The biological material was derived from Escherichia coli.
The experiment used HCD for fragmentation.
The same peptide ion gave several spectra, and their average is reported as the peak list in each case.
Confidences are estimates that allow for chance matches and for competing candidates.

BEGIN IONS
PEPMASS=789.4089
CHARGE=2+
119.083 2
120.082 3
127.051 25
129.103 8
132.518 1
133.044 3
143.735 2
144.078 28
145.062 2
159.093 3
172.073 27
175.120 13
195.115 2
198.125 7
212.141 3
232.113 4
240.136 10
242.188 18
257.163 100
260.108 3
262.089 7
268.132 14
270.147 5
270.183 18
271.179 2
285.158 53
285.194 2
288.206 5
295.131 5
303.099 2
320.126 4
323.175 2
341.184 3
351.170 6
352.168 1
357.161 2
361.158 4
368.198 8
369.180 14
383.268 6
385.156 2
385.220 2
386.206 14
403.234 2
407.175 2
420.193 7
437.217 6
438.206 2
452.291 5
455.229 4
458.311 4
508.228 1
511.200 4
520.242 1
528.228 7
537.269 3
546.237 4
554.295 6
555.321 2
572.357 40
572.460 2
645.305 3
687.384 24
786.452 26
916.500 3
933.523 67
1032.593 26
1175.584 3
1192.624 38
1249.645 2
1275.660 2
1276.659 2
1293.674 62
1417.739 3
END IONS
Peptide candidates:
1) [+57.0215]-NLTC[+57.0215]VFVDNGLLR [0.99]
Molecular formula: C68H112N20O21S
Calculated mass: 1576.8032 Da
Bonds covered: 11 of 12
Protein's organism: Escherichia coli
Order not fixed by the main ion series: G10-L11
Assigned peaks: 120.08 F immonium; 133.04 C(cam) immonium; 144.08 a1; 172.07 b1; 175.12 y1; 232.11 int(C[+57.0215]V-CO); 257.16 a2; 260.11 int(C[+57.0215]V); 262.09 int(TC[+57.0215]); 268.13 b2-NH3; 271.18 y2-NH3; 285.16 b2; 288.21 y2; 361.16 int(TC[+57.0215]V); 368.20 b3-H2O; 369.18 b3-NH3; 385.22 y7-NH3(2+); 386.21 b3; 407.18 int(C[+57.0215]VF); 458.31 y4; 508.23 int(TC[+57.0215]VF); 528.23 b4-H2O; 546.24 b4; 572.36 y5; 645.31 b5; 687.38 y6; 786.45 y7; 916.50 y8-NH3; 933.52 y8; 1032.59 y9; 1192.62 y10; 1275.66 y11-H2O; 1276.66 y11-H2O M+1; 1293.67 y11